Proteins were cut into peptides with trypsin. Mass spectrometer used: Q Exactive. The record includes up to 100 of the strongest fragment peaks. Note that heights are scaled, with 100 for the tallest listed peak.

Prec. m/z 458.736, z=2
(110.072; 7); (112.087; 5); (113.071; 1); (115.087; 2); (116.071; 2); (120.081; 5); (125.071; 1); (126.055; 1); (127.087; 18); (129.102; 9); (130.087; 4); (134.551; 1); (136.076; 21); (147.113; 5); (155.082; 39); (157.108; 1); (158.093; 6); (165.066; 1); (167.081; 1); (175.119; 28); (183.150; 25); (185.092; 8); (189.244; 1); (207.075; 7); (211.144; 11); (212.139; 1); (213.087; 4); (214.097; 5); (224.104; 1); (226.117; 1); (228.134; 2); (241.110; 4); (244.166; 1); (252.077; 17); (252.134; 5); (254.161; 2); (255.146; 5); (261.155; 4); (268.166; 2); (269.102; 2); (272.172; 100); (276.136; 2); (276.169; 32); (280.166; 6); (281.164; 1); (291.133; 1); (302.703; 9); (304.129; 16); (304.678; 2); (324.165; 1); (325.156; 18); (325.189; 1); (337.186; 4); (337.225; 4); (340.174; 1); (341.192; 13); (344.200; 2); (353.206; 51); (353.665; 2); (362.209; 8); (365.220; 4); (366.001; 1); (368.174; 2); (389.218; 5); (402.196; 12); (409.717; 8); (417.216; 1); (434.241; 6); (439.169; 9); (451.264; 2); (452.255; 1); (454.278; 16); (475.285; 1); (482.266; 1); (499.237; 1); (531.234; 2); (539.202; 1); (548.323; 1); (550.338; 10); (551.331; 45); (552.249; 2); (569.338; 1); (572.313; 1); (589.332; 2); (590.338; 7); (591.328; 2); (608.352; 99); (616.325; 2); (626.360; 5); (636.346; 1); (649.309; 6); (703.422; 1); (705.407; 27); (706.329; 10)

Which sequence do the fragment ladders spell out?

The precursor appears at m/z 458.736 with charge 2+; its neutral mass is 915.457 Da.

y ladder (C-terminus first), start = water + proton (19.018):
y1 175.119: +156.101 = R
y2 272.172: +97.053 = P
y3 439.169: +166.997 = S(+79.97)
y4 552.249: +113.080 = L/I
y5 649.309: +97.060 = P
y6 706.329: +57.020 = G
Last y -> MH+ (whole peptide): 210.14 = perhaps L/I + P (order unknown)

b-ion series, N-terminus onward, starting at 1.007 (a proton):
b2 211.144: +210.137 = perhaps L/I + P (order unknown)
b3 268.166: +57.022 = G
b4 365.220: +97.054 = P

Together the steps give (210.137 Da)GPLS(+79.97)PR, with each open stretch written as its mass. L = Leu or Ile.

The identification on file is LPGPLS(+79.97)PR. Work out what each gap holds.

210.137 Da is LP, whose residues add up to 210.137.
Total: 915.458 Da calculated, 915.457 Da from the precursor.

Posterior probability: 99%
Annotated peaks:
imm R-NH3: 112.09
PG-CO internal: 127.09
PG internal: 155.08
y1-H2O: 157.11
y1-NH3: 158.09
y1: 175.12
a2: 183.15
b2: 211.14
PGP internal: 252.13
y2-H2O: 254.16
y2-NH3: 255.15
b3: 268.17
y2: 272.17
y5-H3PO4^2+: 276.17
y6-H3PO4^2+: 304.68
y5^2+: 325.16
a4: 337.23
y3-H3PO4: 341.19
y7-H3PO4^2+: 353.21
y6^2+: 353.67
b4: 365.22
y7^2+: 402.20
y3: 439.17
y4-H3PO4: 454.28
y5-H3PO4: 551.33
y4: 552.25
y6-H3PO4: 608.35
y5: 649.31
y7-H3PO4: 705.41
y6: 706.33